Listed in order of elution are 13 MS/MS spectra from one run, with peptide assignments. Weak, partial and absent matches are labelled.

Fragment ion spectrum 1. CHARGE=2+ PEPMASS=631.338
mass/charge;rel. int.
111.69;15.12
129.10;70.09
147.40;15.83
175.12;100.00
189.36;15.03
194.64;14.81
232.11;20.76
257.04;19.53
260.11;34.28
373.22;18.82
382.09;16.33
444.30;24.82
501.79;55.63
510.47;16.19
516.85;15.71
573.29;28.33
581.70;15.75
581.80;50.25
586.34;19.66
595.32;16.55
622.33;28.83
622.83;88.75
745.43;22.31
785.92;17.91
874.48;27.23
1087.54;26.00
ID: VC[Carbamidomethyl]KETAEIRR
P(correct): 0.99
Lower-ranked matches: nothing close
Fragment matches: 175.12 y1 | 622.83 p-NH3^2+ | 501.79 y8^2+ | 581.80 y9^2+ | 260.11 b2 | 622.33 p-H2O^2+ | 573.29 y9-NH3^2+ | 874.48 y7 | 1087.54 b9 | 444.30 y3 | 745.43 y6 | 232.11 a2 | 373.22 y6^2+

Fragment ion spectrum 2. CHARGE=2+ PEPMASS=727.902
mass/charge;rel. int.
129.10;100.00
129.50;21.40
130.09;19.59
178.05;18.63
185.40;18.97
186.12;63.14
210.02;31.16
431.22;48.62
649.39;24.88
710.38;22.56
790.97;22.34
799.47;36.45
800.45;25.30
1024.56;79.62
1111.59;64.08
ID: ASGKSPQPQLLSNK
P(correct): 0.60
Lower-ranked matches: nothing close
Fragment matches: 129.10 y1-H2O | 1024.56 y9 | 1111.59 y10 | 186.12 GK internal | 431.22 b5 | 799.47 y7 | 130.09 y1-NH3

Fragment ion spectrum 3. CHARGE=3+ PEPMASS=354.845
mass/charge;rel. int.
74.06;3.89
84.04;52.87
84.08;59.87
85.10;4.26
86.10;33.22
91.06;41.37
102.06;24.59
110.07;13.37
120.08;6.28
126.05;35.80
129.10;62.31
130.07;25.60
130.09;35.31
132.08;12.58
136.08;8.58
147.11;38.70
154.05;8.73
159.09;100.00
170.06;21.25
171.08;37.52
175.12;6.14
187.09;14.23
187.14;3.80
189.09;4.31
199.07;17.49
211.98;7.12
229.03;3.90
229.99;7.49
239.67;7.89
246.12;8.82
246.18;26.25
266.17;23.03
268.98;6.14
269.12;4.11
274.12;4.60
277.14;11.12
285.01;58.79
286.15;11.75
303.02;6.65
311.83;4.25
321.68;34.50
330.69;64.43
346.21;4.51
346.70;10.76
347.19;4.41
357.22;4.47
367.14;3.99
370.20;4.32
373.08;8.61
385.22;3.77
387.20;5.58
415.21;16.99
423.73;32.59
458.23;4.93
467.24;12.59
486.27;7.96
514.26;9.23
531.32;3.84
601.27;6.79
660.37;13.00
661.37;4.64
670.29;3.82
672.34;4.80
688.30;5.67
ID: ESWEREVK
P(correct): 0.99
Lower-ranked matches: nothing close
Fragment matches: 159.09 imm. W | 330.69 y5^2+ | 129.10 y1-H2O | 84.08 imm. K-NH3 | 84.04 imm. E-H2O | 147.11 y1 | 130.09 y1-NH3 | 321.68 y5-H2O^2+ | 423.73 y6^2+ | 246.18 y2 | 102.06 a1 | 266.17 y4^2+ | 199.07 b2-H2O | 660.37 y5 | 467.24 y7^2+ | 286.15 ER internal | 514.26 EREV internal | 246.12 SW-CO internal | 601.27 WERE internal | 688.30 b5 | 458.23 y7-H2O^2+ | 274.12 SW internal | 189.09 a2 | 311.83 y7^3+ | 74.06 y1^2+ | 531.32 y4 | 670.29 b5-H2O | 385.22 REV internal

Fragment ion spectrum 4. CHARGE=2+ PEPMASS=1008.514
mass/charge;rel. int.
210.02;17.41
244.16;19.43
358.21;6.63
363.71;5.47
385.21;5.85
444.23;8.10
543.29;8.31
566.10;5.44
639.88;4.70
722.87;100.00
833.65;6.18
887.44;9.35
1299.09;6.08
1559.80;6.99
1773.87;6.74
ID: WKEVAQDC[Carbamidomethyl]TKAVELNPK
P(correct): 0.90
Lower-ranked matches: nothing close
Fragment matches: 244.16 y2 | 543.29 b4 | 444.23 b3 | 358.21 y3

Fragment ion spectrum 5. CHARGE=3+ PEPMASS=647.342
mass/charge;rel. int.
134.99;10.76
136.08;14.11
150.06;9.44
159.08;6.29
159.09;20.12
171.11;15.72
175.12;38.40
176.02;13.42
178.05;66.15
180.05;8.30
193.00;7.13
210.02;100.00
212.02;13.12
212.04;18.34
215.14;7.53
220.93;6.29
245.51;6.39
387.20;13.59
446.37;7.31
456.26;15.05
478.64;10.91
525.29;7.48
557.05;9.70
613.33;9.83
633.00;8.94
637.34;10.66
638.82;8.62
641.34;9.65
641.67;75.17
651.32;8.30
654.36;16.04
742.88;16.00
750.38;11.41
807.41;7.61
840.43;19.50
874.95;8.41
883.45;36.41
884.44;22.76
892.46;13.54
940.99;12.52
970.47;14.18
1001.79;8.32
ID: RAVEPTWLTASNARPDR
P(correct): 0.90
Lower-ranked matches: nothing close
Fragment matches: 641.67 p-NH3^3+ | 175.12 y1 | 883.45 b16^2+ | 159.09 imm. W | 840.43 b7 | 654.36 b6 | 742.88 y13^2+ | 171.11 AV internal | 456.26 b4 | 970.47 y9-NH3 | 387.20 y3 | 892.46 y16^2+ | 641.34 p-H2O^3+ | 874.95 b16-NH3^2+ | 807.41 y14^2+ | 215.14 LT internal | 525.29 y4-H2O | 159.08 AS internal

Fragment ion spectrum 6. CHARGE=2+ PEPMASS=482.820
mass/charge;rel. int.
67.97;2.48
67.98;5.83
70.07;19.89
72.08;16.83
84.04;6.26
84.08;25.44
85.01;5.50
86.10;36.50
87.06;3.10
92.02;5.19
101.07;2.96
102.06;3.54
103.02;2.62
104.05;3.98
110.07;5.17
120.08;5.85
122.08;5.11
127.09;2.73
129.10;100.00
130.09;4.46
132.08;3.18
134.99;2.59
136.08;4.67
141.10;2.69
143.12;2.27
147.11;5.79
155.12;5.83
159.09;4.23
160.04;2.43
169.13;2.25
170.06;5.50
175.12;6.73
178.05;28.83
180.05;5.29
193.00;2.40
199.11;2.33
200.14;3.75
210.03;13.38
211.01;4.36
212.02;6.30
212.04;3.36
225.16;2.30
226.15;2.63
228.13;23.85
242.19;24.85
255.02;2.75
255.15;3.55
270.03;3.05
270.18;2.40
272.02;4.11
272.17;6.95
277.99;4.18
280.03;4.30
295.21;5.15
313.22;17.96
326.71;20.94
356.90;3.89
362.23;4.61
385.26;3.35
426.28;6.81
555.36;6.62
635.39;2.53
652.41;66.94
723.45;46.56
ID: KIQPLPLR
P(correct): 0.75
Lower-ranked matches: nothing close
Fragment matches: 723.45 y6 | 86.10 imm. L/I | 84.08 imm. K-NH3 | 242.19 b2 | 70.07 imm. P | 175.12 y1 | 84.04 imm. Q-NH3 | 362.23 y6^2+ | 385.26 y3 | 101.07 imm. Q | 225.16 b2-NH3

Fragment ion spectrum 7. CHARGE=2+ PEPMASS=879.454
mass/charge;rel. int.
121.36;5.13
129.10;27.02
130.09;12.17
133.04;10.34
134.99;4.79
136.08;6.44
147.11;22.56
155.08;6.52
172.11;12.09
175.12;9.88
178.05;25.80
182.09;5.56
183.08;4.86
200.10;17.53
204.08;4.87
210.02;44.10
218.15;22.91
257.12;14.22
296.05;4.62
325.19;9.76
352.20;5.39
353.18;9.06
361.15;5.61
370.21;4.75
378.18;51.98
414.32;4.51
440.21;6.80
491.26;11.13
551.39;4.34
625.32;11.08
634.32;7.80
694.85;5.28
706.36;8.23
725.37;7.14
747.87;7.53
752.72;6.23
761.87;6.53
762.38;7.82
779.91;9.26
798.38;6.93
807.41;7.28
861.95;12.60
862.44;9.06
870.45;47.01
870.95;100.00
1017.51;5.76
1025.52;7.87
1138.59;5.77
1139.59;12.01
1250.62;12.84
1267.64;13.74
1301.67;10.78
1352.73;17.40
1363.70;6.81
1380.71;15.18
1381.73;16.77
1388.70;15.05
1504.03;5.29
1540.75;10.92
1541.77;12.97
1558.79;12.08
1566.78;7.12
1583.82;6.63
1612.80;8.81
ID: QAGLSYIRYSQIC[Carbamidomethyl]AK
P(correct): 0.99
Lower-ranked matches: nothing close
Fragment matches: 870.95 p-NH3^2+ | 378.18 y3 | 870.45 p-H2O^2+ | 129.10 y1-H2O | 218.15 y2 | 147.11 y1 | 200.10 b2 | 1352.73 a12 | 1380.71 b12 | 1388.70 y11 | 257.12 b3 | 1267.64 b11 | 1541.77 y13-NH3 | 1250.62 b11-NH3 | 130.09 y1-NH3 | 172.11 a2 | 1558.79 y13 | 1139.59 b10 | 491.26 y4 | 625.32 b11-H2O^2+ | 1540.75 b13 | 1301.67 y10 | 133.04 imm. C(cam) | 779.91 y13^2+ | 353.18 b4-NH3 | 1612.80 y14-NH3 | 706.36 y6 | 1025.52 y8 | 762.38 b13-NH3^2+ | 634.32 b11^2+ | 1363.70 b12-NH3 | 440.21 b5-NH3 | 761.87 b13-H2O^2+ | 136.08 imm. Y | 1138.59 y9 | 361.15 y3-NH3 | 182.09 b2-H2O | 352.20 b4-H2O | 694.85 y11^2+ | 183.08 b2-NH3 | 370.21 b4

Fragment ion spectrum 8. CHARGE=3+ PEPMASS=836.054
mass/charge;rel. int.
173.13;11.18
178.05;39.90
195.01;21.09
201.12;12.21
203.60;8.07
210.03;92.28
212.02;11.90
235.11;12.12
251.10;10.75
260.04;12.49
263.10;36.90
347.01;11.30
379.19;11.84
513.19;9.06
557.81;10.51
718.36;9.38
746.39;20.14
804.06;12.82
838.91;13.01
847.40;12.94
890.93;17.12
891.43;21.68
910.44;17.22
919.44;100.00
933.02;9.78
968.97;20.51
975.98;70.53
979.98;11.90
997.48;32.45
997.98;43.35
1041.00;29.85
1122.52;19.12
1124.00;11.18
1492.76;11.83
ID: FDYSGVGSSDGNSEESTLGKWRK
P(correct): 0.90
Lower-ranked matches: nothing close
Fragment matches: 919.44 y17^2+ | 997.98 y19^2+ isotope | 263.10 b2 | 997.48 y19^2+ | 1041.00 y20^2+ | 891.43 y16^2+ isotope | 968.97 y18^2+ | 746.39 y13^2+ | 1122.52 y21^2+ | 910.44 y17-H2O^2+ | 890.93 y16^2+ | 838.91 y15-NH3^2+ | 847.40 y15^2+ | 235.11 a2 | 251.10 YS internal | 513.19 b4

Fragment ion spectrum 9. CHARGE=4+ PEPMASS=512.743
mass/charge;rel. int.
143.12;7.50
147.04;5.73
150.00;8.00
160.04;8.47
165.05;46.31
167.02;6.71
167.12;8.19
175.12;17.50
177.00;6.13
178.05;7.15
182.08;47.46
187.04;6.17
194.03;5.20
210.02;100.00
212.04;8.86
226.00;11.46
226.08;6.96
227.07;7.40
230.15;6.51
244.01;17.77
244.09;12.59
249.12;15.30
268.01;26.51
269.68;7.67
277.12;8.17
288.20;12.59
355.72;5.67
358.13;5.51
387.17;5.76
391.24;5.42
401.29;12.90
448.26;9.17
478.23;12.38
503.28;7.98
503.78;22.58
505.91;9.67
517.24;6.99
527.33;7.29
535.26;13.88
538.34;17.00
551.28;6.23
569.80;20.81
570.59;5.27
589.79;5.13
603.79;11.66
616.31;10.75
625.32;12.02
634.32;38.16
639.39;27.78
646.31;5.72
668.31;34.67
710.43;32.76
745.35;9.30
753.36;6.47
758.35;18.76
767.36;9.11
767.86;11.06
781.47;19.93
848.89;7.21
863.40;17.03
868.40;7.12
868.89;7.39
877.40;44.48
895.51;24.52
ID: YLDRYRDSHEPTYGIY
P(correct): 0.99
Lower-ranked matches: nothing close
Fragment matches: 182.08 y1 | 877.40 b14^2+ | 668.31 b10^2+ | 758.35 b12-H2O^2+ | 535.26 b8^2+ | 478.23 b11^3+ | 603.79 b9^2+ | 767.86 b12^2+ isotope | 767.36 b12^2+ | 868.89 b14-NH3^2+ | 848.89 b13^2+ | 868.40 b14-H2O^2+
Further peaks fit a co-eluting peptide: TKMSSVFEDQNAATHLIR [z=4] - 175.12 y1 | 230.15 b2 | 288.20 y2 | 401.29 y3 | 538.34 y4 | 634.32 b6 | 639.39 y5 | 710.43 y6 | 895.51 y8

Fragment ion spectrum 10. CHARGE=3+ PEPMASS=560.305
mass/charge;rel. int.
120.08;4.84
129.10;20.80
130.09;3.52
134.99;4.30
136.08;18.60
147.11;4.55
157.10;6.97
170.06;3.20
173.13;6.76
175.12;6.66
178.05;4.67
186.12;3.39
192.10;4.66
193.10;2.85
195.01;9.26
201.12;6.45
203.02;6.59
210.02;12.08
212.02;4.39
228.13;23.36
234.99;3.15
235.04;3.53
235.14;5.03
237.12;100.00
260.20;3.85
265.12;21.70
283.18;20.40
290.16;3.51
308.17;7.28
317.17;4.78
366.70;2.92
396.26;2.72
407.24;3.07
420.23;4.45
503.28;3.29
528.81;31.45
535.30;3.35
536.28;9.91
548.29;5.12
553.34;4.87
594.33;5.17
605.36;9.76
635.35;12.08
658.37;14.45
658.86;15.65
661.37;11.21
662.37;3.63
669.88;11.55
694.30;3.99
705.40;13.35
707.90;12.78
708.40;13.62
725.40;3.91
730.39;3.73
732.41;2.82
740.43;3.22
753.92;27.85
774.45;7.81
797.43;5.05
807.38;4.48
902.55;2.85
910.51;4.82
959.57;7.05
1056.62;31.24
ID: TYVGAMPGKIIQC[Carbamidomethyl]LK
P(correct): 0.99
Lower-ranked matches: nothing close
Fragment matches: 237.12 a2 | 528.81 y9^2+ | 1056.62 y9 | 228.13 VGA internal | 265.12 b2 | 129.10 y1-H2O | 283.18 PGK internal | 136.08 imm. Y | 658.86 y12^2+ isotope | 658.37 y12^2+ | 708.40 y13^2+ isotope | 707.90 y13^2+ | 661.37 y5 | 774.45 y6 | 959.57 y8 | 157.10 VG internal | 594.33 y10^2+ | 548.29 y4 | 147.11 y1 | 420.23 y3 | 260.20 y2 | 130.09 y1-NH3 | 186.12 GK internal | 902.55 y7 | 396.26 PGKI internal

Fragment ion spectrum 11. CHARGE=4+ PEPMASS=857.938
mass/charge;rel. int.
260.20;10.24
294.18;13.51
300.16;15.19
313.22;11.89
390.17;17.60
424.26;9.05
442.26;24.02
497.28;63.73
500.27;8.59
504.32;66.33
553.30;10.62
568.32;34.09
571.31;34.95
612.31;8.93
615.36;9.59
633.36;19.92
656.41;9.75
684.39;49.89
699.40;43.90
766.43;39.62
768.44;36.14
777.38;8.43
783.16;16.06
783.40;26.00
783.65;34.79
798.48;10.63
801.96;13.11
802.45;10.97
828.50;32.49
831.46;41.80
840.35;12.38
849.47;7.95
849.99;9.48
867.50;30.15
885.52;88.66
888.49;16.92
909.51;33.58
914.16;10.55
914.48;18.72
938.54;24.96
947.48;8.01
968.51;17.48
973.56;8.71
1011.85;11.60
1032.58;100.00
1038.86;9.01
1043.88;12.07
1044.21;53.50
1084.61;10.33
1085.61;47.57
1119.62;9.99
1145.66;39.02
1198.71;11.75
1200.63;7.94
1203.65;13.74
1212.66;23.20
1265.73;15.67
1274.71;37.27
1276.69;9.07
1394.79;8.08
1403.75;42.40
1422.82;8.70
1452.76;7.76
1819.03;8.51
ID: DALPEYSTFDVNMKPVVQEPNQKVPVNELK
P(correct): 0.90
Lower-ranked matches: nothing close
Fragment matches: 699.40 y6 | 783.65 y27^4+ 2nd isotope | 909.51 y16^2+ | 783.40 y27^4+ isotope | 633.36 y11^2+ | 968.51 y25^3+ | 783.16 y27^4+ | 1265.73 y11 | 300.16 b3 | 1043.88 y27^3+ | 802.45 y21^3+ | 798.48 y7 | 914.16 y24^3+ | 260.20 y2 | 1276.69 y22^2+ | 973.56 y17^2+ | 1394.79 y12
Further peaks fit a co-eluting peptide: IAKEEIFGPVQPLFK [z=2] - 294.18 y2 | 313.22 b3 | 571.31 b5 | 888.49 b8 | 1084.61 b10 | 1274.71 y11

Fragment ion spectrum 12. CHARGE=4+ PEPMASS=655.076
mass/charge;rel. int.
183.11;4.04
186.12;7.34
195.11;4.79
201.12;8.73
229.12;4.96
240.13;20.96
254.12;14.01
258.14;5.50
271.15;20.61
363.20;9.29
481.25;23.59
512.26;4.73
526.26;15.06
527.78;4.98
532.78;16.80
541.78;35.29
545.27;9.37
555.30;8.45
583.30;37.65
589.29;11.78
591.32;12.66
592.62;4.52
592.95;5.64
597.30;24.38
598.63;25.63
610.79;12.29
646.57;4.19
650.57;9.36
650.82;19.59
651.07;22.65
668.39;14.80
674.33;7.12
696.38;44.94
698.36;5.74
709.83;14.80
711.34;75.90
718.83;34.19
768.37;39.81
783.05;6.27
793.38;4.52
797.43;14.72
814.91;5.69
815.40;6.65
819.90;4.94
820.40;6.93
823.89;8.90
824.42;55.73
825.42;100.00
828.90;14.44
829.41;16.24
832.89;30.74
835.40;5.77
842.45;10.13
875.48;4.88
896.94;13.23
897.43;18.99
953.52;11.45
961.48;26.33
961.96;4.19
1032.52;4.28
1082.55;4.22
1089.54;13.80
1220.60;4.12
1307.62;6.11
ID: NRPGSALEKEVESMGAHLNAYSTR
P(correct): 0.99
Lower-ranked matches: nothing close
Fragment matches: 825.42 b8 | 711.34 y6 | 824.42 y7 | 696.38 b7 | 768.37 y14^2+ | 583.30 b6 | 541.78 b10^2+ | 718.83 y13^2+ | 832.89 y15^2+ | 961.48 y8 | 598.63 b17^3+ | 597.30 y5 | 481.25 y8^2+ | 651.07 p-NH3^4+ isotope | 240.13 EK-H2O internal | 271.15 b2 | 650.82 p-NH3^4+ | 897.43 b17^2+ | 532.78 b10-H2O^2+ | 829.41 b16^2+ isotope | 526.26 y4 | 668.39 a7 | 709.83 y13-H2O^2+ | 797.43 a8 | 828.90 b16^2+ | 254.12 b2-NH3 | 1089.54 y10 | 896.94 y16^2+ | 591.32 b11^2+ | 610.79 y11^2+ | 953.52 b9 | 545.27 y10^2+ | 650.57 p-H2O^4+ | 363.20 y3 | 823.89 y15-H2O^2+ | 201.12 EV-CO internal | 555.30 a6 | 674.33 b19^3+ | 820.40 b16-H2O^2+ isotope | 783.05 y22^3+ | 1307.62 y12 | 258.14 EK internal | 229.12 EV internal | 819.90 b16-H2O^2+ | 512.26 b5 | 793.38 b15^2+ | 1032.52 y9 | 1082.55 b10

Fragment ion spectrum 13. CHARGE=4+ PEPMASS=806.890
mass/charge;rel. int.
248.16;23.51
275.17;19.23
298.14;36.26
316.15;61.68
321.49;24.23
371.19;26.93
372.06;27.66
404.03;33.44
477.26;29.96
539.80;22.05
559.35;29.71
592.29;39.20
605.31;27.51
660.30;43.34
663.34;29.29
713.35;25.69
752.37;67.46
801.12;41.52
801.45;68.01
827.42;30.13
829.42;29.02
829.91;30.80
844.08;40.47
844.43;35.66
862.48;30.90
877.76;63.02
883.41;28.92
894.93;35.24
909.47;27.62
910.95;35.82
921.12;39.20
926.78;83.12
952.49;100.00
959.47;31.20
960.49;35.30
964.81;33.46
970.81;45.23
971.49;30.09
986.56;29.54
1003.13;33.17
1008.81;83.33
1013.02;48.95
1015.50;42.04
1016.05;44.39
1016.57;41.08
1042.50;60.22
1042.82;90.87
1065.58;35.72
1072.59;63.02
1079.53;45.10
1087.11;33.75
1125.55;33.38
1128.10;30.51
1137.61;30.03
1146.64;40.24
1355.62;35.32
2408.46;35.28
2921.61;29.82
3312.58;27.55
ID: VTDMFTDQEKQLMETTTEFTKKDTQTK
P(correct): 0.90
Lower-ranked matches: nothing close
Fragment matches: 1008.81 y25^3+ | 926.78 y23^3+ | 877.76 y22^3+ | 316.15 b3 | 1042.50 y26^3+ | 1015.50 y17^2+ | 844.08 y21^3+ | 592.29 y5 | 298.14 b3-H2O | 894.93 y15^2+ | 829.42 y14^2+ | 248.16 y2 | 539.80 y9-H2O^2+

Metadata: Species listed for the study: Homo sapiens and Mus musculus. The digestion used trypsin. The data come from Q Exactive.